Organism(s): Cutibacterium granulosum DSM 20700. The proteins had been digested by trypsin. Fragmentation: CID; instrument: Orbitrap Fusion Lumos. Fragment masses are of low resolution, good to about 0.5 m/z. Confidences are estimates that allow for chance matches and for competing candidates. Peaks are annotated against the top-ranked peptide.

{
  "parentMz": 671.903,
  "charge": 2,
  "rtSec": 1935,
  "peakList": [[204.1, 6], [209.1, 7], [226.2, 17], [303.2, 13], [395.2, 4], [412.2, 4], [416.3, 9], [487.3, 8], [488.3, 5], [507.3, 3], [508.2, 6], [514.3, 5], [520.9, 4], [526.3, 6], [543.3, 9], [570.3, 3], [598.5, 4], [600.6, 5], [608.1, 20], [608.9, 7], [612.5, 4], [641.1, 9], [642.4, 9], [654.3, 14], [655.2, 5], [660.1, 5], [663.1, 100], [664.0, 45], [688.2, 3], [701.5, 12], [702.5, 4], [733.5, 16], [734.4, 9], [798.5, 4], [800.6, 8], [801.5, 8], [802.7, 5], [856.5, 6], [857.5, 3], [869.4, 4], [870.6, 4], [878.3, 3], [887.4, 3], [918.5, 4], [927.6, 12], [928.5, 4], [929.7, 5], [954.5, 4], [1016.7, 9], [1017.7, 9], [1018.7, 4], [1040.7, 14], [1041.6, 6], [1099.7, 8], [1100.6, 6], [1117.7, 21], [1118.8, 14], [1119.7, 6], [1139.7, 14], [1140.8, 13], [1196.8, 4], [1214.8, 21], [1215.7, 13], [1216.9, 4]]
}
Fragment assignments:
y2 +GK: 204.1
y3 +V: 303.2
y4 +L: 416.3
y5 +A: 487.3
y6 +I: 600.6
y7 +T: 701.5
y8 +V: 800.6
y9 +E: 929.7
y10 +S: 1016.7
y11 +T: 1117.7
y12 +P: 1214.8
y12++: 608.1
b2 +KP: 226.2
b5 +TSE: 543.3
b6 +V: 642.4
b8 +TI: 856.5
b9 +A: 927.6
b10 +L: 1040.7
b11 +V: 1139.7
y11-H2O: 1099.7
b2-NH3: 209.1
b5-NH3: 526.3
prec-H2O++: 663.1
y7 isotope: 702.5
b8 isotope: 857.5
b9 isotope: 928.5
b10 isotope: 1041.6
y11-H2O isotope: 1100.6
y11 isotope: 1118.8
y12 isotope: 1215.7
Leading candidate: KPTSEVTIALVGK 99%
Mods: none | Molecular formula: C60H107N15O19 | Backbone bonds with an ion: 11 of 12 | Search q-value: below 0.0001 | Protein match: CTP synthase (pyrG, U1GHT5) | Position in protein: 281-293 | Species: Cutibacterium granulosum | Neutral mass: 1341.791 Da | Order not shown by the fragments: G12-K13